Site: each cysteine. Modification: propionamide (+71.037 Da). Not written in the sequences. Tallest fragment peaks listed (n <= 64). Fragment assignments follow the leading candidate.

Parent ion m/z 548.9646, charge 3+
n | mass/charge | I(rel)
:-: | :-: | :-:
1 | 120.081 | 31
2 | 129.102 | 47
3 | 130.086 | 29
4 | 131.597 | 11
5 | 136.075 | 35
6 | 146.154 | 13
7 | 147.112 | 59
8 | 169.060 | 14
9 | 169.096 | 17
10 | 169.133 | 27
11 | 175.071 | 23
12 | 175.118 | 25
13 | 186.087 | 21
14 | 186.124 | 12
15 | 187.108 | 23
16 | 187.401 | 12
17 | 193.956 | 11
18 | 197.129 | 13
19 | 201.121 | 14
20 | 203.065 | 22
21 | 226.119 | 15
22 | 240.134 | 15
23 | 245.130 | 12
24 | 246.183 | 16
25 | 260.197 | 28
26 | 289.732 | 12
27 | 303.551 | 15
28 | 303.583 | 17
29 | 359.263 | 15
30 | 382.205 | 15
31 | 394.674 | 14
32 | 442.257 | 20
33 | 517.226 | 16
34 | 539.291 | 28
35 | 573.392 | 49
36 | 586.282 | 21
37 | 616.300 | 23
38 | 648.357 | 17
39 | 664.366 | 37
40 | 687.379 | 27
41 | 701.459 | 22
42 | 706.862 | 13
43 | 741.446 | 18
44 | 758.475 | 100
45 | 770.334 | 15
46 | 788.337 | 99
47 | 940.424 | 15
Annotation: 129.102 y(1)-H2O+ | 130.086 y(1)-NH3+ | 147.112 y(1)+ | 175.071 a(2)+ | 186.087 GQ internal | 186.124 GK internal | 203.065 b(2)+ | 260.197 y(2)+ | 359.263 y(3)+ | 394.674 b(8)++ | 517.226 b(5)+ | 573.392 y(5)+ | 616.300 b(6)+ | 701.459 y(6)+ | 741.446 y(7)-NH3+ | 758.475 y(7)+ | 770.334 b(8)-H2O+ | 788.337 b(8)+
Suggested sequence: SDGKEVGDVGQTLVIK
Est. probability: 0.99
Mods: none
Molecular formula: C70H121N19O26
Monoisotopic mass: 1643.8730 Da
Precursor error: -0.6 ppm
Explained intensity: 53%
Cleavages seen: 10 of 15
Neutral mass: 1643.872 Da

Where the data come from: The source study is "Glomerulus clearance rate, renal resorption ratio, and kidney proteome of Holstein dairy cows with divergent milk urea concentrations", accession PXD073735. The sample originates from Bos taurus. Conditions of this sample: strain: German Holstein; material: kidney cortex and medulla; medium: total mixed ration, 15% crude protein. Enzymatic digestion was performed using trypsin. Mass spectrometer used: Q Exactive HF.